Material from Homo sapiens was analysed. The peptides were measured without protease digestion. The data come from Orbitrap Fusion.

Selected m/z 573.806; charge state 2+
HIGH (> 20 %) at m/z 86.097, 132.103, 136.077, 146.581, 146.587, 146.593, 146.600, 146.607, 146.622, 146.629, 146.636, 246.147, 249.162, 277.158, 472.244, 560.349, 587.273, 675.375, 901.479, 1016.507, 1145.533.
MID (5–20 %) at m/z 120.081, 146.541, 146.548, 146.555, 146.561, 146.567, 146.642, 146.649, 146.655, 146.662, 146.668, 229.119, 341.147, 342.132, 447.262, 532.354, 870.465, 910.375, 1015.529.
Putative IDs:
* YLIGLDPENL: 99%
Modified residues: none | Molecular formula: C53H83N11O17 | Calculated mass: 1145.5968 Da | Share of listed intensity explained: 43% | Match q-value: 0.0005 | Source protein: Peroxisomal carnitine O-octanoyltransferase (CROT, Q9UKG9) | Protein positions: 254-263 | Organism: Homo sapiens | Neutral mass: 1145.597 Da
Fragment assignments: 86.097 is L/I immonium; 560.349 is b5; 136.077 is Y immonium; 249.162 is a2; 587.273 is y5; 675.375 is b6; 277.158 is b2; 472.244 is y4; 901.479 is b8; 132.103 is y1; 246.147 is y2; 1015.529 is b9; 342.132 is internal DPE; 870.465 is y8; 532.354 is a5; 341.147 is internal PEN; 447.262 is b4; 229.119 is y2-NH3